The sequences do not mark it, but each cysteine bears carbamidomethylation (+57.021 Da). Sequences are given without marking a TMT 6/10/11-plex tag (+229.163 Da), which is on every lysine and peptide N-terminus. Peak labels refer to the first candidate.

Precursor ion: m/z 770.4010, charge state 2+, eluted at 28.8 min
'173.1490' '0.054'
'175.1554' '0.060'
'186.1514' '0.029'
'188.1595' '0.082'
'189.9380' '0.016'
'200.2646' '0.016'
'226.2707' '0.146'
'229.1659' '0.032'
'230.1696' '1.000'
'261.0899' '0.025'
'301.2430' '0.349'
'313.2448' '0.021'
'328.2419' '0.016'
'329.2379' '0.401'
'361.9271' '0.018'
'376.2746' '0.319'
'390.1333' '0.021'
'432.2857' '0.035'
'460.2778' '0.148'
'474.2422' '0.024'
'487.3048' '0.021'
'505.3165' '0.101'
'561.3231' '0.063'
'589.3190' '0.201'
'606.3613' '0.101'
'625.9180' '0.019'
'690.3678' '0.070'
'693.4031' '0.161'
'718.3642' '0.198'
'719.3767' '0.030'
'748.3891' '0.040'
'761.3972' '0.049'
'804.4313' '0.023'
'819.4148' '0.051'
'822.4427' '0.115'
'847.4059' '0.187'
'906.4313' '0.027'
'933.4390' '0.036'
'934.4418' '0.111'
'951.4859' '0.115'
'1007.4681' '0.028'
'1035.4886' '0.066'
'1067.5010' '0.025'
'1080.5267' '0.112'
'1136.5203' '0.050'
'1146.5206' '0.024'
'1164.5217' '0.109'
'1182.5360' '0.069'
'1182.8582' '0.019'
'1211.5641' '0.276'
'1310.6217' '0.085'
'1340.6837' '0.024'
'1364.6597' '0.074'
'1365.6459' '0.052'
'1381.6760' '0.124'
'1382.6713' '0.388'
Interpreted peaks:
y1 +K: 376.2746
y2 +E: 505.3165
y3 +T: 606.3613
y4 +S: 693.4031
y5 +E: 822.4427
y6 +E: 951.4859
y7 +E: 1080.5267
y8 +M: 1211.5641
b1 +V: 329.2379
b2 +M: 460.2778
b3 +E: 589.3190
b4 +E: 718.3642
b5 +E: 847.4059
b6 +S: 934.4418
b7 +T: 1035.4886
b8 +E: 1164.5217
y2-H2O: 487.3048
y5-H2O: 804.4313
b8-H2O: 1146.5206
a1: 301.2430
a2: 432.2857
a3: 561.3231
a4: 690.3678
a5: 819.4148
parent-H2O++: 761.3972
internal ME: 261.0899
internal MEE: 390.1333
tag ion: 230.1696
Candidate peptides:
#1 VMEEESTEK: near certain
Error: -1.9 ppm
Bond coverage: 8 of 8
Protein match: La-related protein 7 (LARP7, Q4G0J3)
Observed mass: 1538.787 Da
Order not fixed by the main ion series: none

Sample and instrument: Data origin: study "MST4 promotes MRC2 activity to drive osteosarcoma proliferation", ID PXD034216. The sample was taken from Homo sapiens. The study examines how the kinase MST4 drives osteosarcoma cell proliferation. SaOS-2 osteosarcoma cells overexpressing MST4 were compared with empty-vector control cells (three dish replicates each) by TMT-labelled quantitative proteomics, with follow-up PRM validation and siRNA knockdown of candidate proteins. Sample details: strain: SaOS-2; material: osteosarcoma cells; tmt mix: MST4 overexpression and empty vector control, three replicates each. The protease here was trypsin. Fragment spectra were generated by HCD and measured on Orbitrap Fusion.